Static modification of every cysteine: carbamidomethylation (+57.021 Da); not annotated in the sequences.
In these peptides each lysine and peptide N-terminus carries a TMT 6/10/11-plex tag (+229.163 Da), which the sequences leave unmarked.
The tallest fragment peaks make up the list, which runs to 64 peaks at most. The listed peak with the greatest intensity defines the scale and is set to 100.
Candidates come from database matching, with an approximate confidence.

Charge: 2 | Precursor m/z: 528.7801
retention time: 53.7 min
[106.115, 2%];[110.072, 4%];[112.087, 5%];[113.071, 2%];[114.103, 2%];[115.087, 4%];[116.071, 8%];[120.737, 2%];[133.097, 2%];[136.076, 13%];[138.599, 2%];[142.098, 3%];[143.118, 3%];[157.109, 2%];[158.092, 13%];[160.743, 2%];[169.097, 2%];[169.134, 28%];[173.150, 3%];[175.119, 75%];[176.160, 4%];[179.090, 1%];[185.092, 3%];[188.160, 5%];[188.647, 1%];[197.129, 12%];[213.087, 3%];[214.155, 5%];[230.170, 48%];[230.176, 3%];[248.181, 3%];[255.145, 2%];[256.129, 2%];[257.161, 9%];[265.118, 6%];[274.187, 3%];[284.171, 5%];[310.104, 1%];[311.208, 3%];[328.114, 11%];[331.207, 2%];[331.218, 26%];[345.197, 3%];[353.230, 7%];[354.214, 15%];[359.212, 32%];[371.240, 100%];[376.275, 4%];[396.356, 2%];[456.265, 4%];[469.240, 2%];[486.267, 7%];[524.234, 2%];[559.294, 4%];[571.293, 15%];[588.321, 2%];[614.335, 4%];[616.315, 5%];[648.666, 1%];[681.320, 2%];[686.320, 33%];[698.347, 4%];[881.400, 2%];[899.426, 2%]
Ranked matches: {"EPDDPVR": 0.99}
Molecular formula: C42[13C]4H74N11[15N]O16 | Precursor mass error: +0.6 ppm | Matched intensity: 79% | From protein: LD34181p (SA1, Q9VM62) | Protein positions: 1022-1028 | Organism: Drosophila melanogaster | Precursor neutral mass: 1055.546 Da
Peak annotations: 175.12 y1, 274.19 y2, 371.24 y3, 486.27 y4, 698.35 y6, 359.21 b1, 456.27 b2, 571.29 b3, 686.32 b4, 157.11 y1-H2O, 158.09 y1-NH3, 257.16 y2-NH3, 353.23 y3-H2O, 354.21 y3-NH3, 469.24 y4-NH3, 681.32 y6-NH3, 331.22 a1, 169.13 internal PV-CO, 185.09 internal PD-CO, 197.13 internal PV, 213.09 internal PD, 328.11 internal PDD, 524.23 internal PDDPV, 112.09 immonium R-NH3, 230.17 cleaved tag

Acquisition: Organism(s): Drosophila melanogaster. Experimental condition: material: whole embryos; time: 3-5 h after egg laying (post-MZT); extract: iPOND streptavidin pull-down of EdU-labelled nascent chromatin; multiplexed conditions: EdU pulse and thymidine chase replicates. Peptides were generated by digestion with trypsin. MS/MS fragmentation: HCD.